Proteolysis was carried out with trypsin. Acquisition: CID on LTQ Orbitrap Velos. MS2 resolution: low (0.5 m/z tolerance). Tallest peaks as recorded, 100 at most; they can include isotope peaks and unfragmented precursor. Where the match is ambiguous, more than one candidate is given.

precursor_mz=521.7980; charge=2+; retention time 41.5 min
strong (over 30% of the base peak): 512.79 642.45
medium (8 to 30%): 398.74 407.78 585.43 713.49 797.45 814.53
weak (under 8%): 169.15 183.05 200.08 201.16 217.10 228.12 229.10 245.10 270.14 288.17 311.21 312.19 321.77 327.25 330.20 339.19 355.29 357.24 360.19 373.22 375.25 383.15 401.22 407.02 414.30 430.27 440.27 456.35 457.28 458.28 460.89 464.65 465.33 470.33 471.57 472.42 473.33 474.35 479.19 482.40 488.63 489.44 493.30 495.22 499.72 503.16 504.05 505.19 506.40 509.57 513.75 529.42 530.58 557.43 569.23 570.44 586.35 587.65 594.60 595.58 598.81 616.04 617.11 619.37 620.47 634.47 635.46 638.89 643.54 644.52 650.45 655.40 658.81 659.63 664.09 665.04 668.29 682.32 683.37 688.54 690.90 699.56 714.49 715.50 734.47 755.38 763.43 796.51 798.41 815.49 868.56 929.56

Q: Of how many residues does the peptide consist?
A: 10 residues.

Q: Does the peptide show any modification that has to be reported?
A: Nope.

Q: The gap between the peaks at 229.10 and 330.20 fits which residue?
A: The difference is 101.10, which corresponds to threonine (T), residue mass 101.05.

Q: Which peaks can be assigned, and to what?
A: 288.17 y2, 375.25 y3, 585.43 y5, 642.45 y6, 713.49 y7, 814.53 y8, 407.78 y8 2+, 229.10 b2, 330.20 b3, 401.22 b4, 458.28 b5, 668.29 b7, 796.51 y8-H2O, 797.45 y8-NH3, 398.74 y8-H2O 2+, 383.15 b4-H2O, 440.27 b5-H2O, 373.22 a4, 512.79 precursor-H2O 2+, 586.35 y5 isotope, 643.54 y6 isotope, 714.49 y7 isotope, 798.41 y8-NH3 isotope, 815.49 y8 isotope

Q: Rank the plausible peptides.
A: LDTAGPLSLR
Conf.: 99%

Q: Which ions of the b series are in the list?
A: b2, b3, b4, b5 and b7.

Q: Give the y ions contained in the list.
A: y2, y3, y5, y6, y7 and y8.

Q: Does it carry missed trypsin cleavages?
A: None present.

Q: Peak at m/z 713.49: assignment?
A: m/z 713.49 represents y7, namely the last 7 residues (AGPLSLR), charge 1+.